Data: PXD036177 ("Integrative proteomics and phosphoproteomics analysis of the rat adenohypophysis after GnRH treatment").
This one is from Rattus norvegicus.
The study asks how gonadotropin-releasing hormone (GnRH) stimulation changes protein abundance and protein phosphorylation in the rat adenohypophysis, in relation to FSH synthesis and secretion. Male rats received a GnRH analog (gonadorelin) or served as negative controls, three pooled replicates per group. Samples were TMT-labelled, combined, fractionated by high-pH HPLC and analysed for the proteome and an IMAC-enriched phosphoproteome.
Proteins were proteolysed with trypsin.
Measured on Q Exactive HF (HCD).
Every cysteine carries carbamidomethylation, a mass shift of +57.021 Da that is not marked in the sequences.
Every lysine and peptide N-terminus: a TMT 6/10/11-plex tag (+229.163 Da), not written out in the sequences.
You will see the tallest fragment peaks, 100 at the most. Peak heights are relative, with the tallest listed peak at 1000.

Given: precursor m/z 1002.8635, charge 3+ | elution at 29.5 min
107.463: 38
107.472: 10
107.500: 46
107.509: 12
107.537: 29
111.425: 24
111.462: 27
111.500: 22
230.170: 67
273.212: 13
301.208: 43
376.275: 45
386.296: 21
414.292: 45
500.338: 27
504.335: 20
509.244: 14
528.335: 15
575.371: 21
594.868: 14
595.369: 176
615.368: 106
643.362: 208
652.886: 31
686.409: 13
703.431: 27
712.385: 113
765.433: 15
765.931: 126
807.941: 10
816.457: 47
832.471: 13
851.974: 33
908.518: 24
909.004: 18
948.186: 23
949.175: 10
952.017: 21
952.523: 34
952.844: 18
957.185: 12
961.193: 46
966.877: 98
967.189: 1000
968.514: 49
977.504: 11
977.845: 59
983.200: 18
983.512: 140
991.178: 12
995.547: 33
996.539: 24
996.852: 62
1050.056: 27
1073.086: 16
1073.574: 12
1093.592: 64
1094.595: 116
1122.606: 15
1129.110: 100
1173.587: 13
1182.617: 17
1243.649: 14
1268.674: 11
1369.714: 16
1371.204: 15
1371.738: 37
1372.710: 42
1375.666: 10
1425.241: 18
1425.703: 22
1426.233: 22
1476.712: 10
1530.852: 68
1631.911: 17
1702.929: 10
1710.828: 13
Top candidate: AINDCP[Oxidation]TSSLATPEDKEQAQK, 75%
Labelled peaks:
m/z 230.170: whole tag
m/z 273.212: a1
m/z 301.208: b1
m/z 376.275: y1
m/z 386.296: a2
m/z 414.292: b2
m/z 500.338: a3
m/z 504.335: y2
m/z 528.335: b3
m/z 575.371: y3
m/z 595.369: y6^2
m/z 615.368: a4
m/z 643.362: b4
m/z 652.886: y7^2
m/z 686.409: y4-17
m/z 703.431: y4
m/z 765.931: y9^2
m/z 807.941: y10-17^2
m/z 816.457: y10^2
m/z 832.471: y5
m/z 851.974: y11^2
m/z 908.518: y12^2
m/z 952.017: y13^2
m/z 952.523: y13^2 iso1
m/z 995.547: y14^2
m/z 996.852: prec-18^3
m/z 1093.592: y16-18^2
m/z 1182.617: y17^2
m/z 1375.666: b11
m/z 1476.712: b12
m/z 1530.852: y9
m/z 1631.911: y10
m/z 1702.929: y11